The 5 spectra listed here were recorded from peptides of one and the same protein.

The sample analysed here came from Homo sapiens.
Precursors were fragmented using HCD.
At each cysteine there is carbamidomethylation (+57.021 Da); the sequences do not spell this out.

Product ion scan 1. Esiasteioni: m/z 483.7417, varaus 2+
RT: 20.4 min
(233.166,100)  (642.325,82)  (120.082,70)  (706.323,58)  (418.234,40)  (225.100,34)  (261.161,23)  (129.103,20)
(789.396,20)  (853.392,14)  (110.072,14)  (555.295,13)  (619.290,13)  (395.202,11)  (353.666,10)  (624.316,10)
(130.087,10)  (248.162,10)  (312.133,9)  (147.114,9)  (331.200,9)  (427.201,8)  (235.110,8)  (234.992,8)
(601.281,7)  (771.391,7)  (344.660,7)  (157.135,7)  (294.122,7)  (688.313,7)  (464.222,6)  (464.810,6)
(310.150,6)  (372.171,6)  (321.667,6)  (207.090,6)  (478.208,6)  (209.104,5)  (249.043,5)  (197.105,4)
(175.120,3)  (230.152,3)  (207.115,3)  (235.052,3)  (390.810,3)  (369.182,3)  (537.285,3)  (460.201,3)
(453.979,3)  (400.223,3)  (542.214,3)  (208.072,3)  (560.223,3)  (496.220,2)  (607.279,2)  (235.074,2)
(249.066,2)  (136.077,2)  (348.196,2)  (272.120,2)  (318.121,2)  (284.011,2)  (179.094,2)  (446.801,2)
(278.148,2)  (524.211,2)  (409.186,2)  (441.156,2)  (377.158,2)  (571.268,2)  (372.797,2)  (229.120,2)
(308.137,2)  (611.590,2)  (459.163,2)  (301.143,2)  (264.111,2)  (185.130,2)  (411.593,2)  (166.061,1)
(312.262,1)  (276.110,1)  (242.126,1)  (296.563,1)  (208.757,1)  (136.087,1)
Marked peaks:
* 147.114 = y1
* 248.162 = y2
* 395.202 = y3
* 619.290 = y5
* 310.150 = y5^2
* 706.323 = y6
* 353.666 = y6^2
* 853.392 = y7
* 427.201 = y7^2
* 261.161 = b2
* 348.196 = b3
* 129.103 = y1-H2O
* 130.087 = y1-NH3
* 230.152 = y2-H2O
* 331.200 = y3-CH4SO
* 418.234 = y4-CH4SO
* 464.222 = y4-H2O
* 555.295 = y5-CH4SO
* 601.281 = y5-H2O
* 278.148 = y5-CH4SO^2
* 301.143 = y5-H2O^2
* 642.325 = y6-CH4SO
* 688.313 = y6-H2O
* 321.667 = y6-CH4SO^2
* 344.660 = y6-H2O^2
* 789.396 = y7-CH4SO
* 233.166 = a2
* 197.105 = internal SH-CO
* 207.090 = internal SH-H2O
* 207.115 = internal FS-CO
* 225.100 = internal SH
* 235.074 = internal SM[Oxidation]
* 235.110 = internal FS
* 294.122 = internal SHS-H2O
* 312.133 = internal SHS
* 372.171 = internal FSH
* 110.072 = imm(H)
* 120.082 = imm(F)
Candidates:
1) IFSHSM[Oxidation]TK 0.99

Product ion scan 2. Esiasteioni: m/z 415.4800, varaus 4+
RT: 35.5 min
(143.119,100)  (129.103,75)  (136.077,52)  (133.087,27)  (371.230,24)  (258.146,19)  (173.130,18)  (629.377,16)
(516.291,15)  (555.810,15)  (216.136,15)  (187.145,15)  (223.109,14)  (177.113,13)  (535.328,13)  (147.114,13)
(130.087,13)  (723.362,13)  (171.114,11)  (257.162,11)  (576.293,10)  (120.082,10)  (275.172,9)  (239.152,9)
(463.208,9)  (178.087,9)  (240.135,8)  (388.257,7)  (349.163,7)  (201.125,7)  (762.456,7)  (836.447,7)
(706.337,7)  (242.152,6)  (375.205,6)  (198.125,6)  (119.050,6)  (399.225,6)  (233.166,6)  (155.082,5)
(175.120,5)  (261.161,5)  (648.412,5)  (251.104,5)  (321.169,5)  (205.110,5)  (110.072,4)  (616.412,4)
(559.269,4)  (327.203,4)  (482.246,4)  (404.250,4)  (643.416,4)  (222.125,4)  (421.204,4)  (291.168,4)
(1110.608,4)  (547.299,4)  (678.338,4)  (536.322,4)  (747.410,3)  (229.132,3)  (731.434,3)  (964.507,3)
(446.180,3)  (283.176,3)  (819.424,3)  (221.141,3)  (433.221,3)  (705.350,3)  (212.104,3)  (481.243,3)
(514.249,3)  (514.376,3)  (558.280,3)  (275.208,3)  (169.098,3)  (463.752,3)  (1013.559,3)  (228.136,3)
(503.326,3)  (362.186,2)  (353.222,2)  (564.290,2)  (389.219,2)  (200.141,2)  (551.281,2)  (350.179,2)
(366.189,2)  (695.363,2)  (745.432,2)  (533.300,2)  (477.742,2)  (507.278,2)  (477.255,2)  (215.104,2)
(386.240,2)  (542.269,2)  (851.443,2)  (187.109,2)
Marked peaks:
* 147.114 = y1
* 275.172 = y2
* 388.257 = y3
* 535.328 = y4
* 648.412 = y5
* 762.456 = y6
* 1013.559 = y9
* 507.278 = y9^2
* 1110.608 = y10
* 555.810 = y10^2
* 171.114 = b2
* 129.103 = y1-H2O
* 130.087 = y1-NH3
* 257.162 = y2-H2O
* 258.146 = y2-NH3
* 371.230 = y3-NH3
* 745.432 = y6-NH3
* 547.299 = y10-NH3^2
* 143.119 = a2
* 212.104 = internal PGG
* 283.176 = internal KPG
* 349.163 = internal PGGH
* 375.205 = internal NLF
* 389.219 = internal FIQ
* 463.208 = internal PGGHN
* 576.293 = internal PGGHNL
* 110.072 = imm(H)
* 120.082 = imm(F)
* 136.077 = imm(Y)
Candidates:
1) GIYSKPGGHNLFIQK 0.90

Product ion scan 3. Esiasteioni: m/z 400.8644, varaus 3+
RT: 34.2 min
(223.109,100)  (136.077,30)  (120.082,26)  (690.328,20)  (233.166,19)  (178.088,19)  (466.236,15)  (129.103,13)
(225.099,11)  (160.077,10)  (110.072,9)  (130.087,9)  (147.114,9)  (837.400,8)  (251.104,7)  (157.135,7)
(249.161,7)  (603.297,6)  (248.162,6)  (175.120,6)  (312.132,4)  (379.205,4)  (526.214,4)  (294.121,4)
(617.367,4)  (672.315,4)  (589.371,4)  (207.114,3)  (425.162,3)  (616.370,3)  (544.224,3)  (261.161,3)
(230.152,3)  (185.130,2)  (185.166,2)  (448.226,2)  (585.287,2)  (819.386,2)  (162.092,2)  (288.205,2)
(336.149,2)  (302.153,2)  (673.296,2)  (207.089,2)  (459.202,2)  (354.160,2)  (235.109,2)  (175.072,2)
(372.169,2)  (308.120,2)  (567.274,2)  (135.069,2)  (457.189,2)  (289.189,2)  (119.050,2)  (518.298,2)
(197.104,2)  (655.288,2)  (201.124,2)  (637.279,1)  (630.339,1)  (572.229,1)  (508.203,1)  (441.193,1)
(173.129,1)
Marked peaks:
* 147.114 = y1
* 248.162 = y2
* 379.205 = y3
* 466.236 = y4
* 603.297 = y5
* 302.153 = y5^2
* 690.328 = y6
* 837.400 = y7
* 251.104 = b2
* 129.103 = y1-H2O
* 130.087 = y1-NH3
* 230.152 = y2-H2O
* 448.226 = y4-H2O
* 585.287 = y5-H2O
* 672.315 = y6-H2O
* 673.296 = y6-NH3
* 819.386 = y7-H2O
* 223.109 = a2
* 197.104 = internal SH-CO
* 207.089 = internal SH-H2O
* 207.114 = internal FS-CO
* 225.099 = internal SH
* 233.166 = internal IF-CO
* 235.109 = internal FS
* 261.161 = internal IF
* 294.121 = internal SHS-H2O
* 312.132 = internal SHS
* 354.160 = internal FSH-H2O
* 372.169 = internal FSH
* 457.189 = internal HSMT
* 459.202 = internal FSHS
* 110.072 = imm(H)
* 120.082 = imm(F)
* 136.077 = imm(Y)
Candidates:
1) SYIFSHSMTK 0.99

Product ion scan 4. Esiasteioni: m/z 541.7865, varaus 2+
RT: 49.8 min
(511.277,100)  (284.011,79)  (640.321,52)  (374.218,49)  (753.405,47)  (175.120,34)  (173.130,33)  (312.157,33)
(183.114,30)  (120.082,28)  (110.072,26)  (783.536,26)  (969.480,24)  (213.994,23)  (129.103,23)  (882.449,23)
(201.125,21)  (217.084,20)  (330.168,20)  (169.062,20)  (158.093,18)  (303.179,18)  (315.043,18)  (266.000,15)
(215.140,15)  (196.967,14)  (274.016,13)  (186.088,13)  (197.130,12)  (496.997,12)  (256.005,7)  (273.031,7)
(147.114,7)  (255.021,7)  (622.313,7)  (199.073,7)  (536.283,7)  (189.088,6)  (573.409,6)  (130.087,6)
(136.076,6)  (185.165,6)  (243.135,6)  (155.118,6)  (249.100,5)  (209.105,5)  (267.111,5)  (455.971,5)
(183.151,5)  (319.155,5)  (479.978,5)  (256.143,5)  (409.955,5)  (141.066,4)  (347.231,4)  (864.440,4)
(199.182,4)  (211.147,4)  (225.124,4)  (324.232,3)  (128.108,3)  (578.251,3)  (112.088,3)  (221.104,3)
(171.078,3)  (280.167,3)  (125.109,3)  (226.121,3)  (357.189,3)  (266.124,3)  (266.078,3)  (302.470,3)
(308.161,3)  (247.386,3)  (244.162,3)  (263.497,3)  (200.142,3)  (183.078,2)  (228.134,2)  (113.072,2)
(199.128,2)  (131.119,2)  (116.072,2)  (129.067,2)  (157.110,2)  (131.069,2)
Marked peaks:
* 175.120 = y1
* 303.179 = y2
* 374.218 = y3
* 511.277 = y4
* 256.143 = y4^2
* 640.321 = y5
* 753.405 = y6
* 882.449 = y7
* 969.480 = y8
* 201.125 = b2
* 330.168 = b3
* 157.110 = y1-H2O
* 158.093 = y1-NH3
* 357.189 = y3-NH3
* 864.440 = y7-H2O
* 183.114 = b2-H2O
* 312.157 = b3-H2O
* 173.130 = a2
* 189.088 = internal SE-CO
* 199.073 = internal SE-H2O
* 209.105 = internal HA
* 215.140 = internal EL-CO
* 217.084 = internal SE
* 225.124 = internal EL-H2O
* 243.135 = internal EL
* 267.111 = internal Q[Deamidated]H
* 110.072 = imm(H)
* 112.088 = imm(R-NH3)
Candidates:
1) LSELQ[Deamidated]HAQR 0.99

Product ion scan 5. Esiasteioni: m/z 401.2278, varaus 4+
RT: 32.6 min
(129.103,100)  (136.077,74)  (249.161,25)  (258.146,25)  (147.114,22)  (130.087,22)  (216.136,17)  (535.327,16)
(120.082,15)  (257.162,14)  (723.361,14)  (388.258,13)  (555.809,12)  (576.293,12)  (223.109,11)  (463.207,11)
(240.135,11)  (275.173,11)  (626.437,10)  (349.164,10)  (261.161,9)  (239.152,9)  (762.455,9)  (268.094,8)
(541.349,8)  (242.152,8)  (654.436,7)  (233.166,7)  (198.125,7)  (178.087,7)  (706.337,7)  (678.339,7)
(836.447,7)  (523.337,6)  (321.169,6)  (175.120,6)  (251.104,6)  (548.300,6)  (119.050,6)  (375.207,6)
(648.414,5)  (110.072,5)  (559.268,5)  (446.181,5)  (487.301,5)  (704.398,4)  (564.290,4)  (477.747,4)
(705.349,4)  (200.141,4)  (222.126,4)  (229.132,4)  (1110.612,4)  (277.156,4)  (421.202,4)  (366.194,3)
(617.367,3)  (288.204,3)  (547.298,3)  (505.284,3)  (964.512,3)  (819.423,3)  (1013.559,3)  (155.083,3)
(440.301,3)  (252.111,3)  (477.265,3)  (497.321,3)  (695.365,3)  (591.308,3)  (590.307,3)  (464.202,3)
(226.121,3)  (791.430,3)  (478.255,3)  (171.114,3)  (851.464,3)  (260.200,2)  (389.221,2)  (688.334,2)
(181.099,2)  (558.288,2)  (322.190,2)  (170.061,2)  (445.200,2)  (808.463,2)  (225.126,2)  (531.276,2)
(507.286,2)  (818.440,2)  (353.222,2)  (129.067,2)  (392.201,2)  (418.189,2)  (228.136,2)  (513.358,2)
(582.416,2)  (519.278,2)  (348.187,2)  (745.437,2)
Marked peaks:
* 147.114 = y1
* 275.173 = y2
* 388.258 = y3
* 535.327 = y4
* 648.414 = y5
* 762.455 = y6
* 1013.559 = y9
* 507.286 = y9^2
* 1110.612 = y10
* 555.809 = y10^2
* 277.156 = b2
* 477.747 = b9^2
* 129.103 = y1-H2O
* 130.087 = y1-NH3
* 257.162 = y2-H2O
* 258.146 = y2-NH3
* 547.298 = y10-NH3^2
* 249.161 = a2
* 252.111 = internal GGH
* 349.164 = internal PGGH
* 375.207 = internal NLF
* 389.221 = internal FIQ
* 463.207 = internal PGGHN
* 576.293 = internal PGGHNL
* 110.072 = imm(H)
* 120.082 = imm(F)
* 136.077 = imm(Y)
Candidates:
1) IYSKPGGHNLFIQK 0.99

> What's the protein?
Guanylate-binding protein 5 (GBP5, Q96PP8).

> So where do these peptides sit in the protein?
SYIFSHSMTK (269-278), IFSHSMTK (271-278), GIYSKPGGHNLFIQK (423-437), IYSKPGGHNLFIQK (424-437), LSELQHAQR (567-575).

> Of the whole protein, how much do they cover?
Out of 586 residues, 34; that is 6%.